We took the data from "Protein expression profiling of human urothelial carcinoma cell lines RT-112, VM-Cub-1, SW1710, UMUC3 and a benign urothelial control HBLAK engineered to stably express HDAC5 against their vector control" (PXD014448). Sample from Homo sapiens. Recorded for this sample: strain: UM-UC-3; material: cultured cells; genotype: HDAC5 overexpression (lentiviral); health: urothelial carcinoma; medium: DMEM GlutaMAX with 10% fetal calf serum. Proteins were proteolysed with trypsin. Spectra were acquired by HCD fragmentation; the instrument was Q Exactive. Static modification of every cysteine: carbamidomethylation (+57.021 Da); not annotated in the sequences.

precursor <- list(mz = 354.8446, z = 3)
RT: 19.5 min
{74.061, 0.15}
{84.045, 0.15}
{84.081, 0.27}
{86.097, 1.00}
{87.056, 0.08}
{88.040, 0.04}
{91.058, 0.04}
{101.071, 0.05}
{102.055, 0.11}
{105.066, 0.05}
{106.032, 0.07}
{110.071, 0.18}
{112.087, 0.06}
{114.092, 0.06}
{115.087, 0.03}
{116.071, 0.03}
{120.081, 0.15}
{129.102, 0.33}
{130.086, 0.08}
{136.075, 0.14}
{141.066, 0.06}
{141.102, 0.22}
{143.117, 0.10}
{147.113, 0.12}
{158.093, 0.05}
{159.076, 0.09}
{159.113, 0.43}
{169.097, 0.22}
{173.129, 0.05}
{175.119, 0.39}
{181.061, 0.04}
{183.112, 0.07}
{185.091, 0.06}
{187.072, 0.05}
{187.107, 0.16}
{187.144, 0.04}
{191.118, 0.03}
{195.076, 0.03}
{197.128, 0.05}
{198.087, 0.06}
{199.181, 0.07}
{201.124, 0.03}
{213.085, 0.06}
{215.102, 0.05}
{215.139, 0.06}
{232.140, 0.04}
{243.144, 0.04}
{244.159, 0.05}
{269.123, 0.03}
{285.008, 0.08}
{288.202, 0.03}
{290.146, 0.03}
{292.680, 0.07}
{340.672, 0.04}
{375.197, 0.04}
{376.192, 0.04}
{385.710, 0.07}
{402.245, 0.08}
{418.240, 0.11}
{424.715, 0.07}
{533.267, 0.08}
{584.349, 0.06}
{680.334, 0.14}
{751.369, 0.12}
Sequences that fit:
1) VDPAFDKDR (confidence 99%)
Precursor error: -2.1 ppm
Share of listed intensity explained: 26%
Cleavages seen: 7 of 8
Protein: Mitochondrial import inner membrane translocase subunit TIM44 (TIMM44, O43615)
Protein's organism: Homo sapiens
Precursor neutral mass: 1061.512 Da
Interpreted peaks:
  84.081 imm. K-NH3
  88.040 imm. D
  112.087 imm. R-NH3
  120.081 imm. F
  158.093 y1-NH3
  175.119 y1
  187.107 a2
  215.102 b2
  290.146 y2
  340.672 y5²⁺
  376.192 y6²⁺
  418.240 y3
  424.715 y7²⁺
  533.267 y4
  680.334 y5
  751.369 y6